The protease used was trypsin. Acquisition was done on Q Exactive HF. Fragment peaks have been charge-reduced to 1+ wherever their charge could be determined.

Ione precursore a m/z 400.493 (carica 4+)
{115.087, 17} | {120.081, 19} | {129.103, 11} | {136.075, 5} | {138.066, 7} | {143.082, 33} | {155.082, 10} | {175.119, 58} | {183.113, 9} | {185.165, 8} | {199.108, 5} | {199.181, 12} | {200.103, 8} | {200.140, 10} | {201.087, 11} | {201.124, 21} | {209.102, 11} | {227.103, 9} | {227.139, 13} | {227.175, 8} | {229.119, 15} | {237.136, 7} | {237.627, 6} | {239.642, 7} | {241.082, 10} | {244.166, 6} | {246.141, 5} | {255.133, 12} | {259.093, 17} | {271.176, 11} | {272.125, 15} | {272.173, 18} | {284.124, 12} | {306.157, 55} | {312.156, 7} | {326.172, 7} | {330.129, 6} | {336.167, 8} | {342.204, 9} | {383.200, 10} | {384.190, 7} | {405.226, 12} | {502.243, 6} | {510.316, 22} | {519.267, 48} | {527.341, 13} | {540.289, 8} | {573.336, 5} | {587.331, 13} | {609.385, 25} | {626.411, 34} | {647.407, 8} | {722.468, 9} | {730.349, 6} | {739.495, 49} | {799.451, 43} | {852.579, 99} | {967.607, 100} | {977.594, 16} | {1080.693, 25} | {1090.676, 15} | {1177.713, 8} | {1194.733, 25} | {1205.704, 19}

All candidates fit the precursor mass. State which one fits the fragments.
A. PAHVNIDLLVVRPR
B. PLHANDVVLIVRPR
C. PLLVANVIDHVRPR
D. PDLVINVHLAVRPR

A fits best. Matched b and y ions per candidate: 13 for A, 4 for B, 3 for C and 4 for D.

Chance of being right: 0.99
Ions assigned:
m/z 175.119: y1
m/z 199.181: int(LL-CO)
m/z 201.124: int(ID-CO)
m/z 209.102: int(AH)
m/z 227.175: int(LL)
m/z 229.119: int(ID)
m/z 237.136: int(HV)
m/z 272.173: y2
m/z 306.157: b3
m/z 342.204: int(IDL)
m/z 405.226: b4
m/z 502.243: b5-NH3
m/z 510.316: y4-NH3
m/z 519.267: b5
m/z 527.341: y4
m/z 609.385: y5-NH3
m/z 626.411: y5
m/z 647.407: y11²⁺
m/z 722.468: y6-NH3
m/z 730.349: b7-NH3
m/z 739.495: y6
m/z 852.579: y7
m/z 967.607: y8
m/z 1080.693: y9
m/z 1177.713: y10-NH3
m/z 1194.733: y10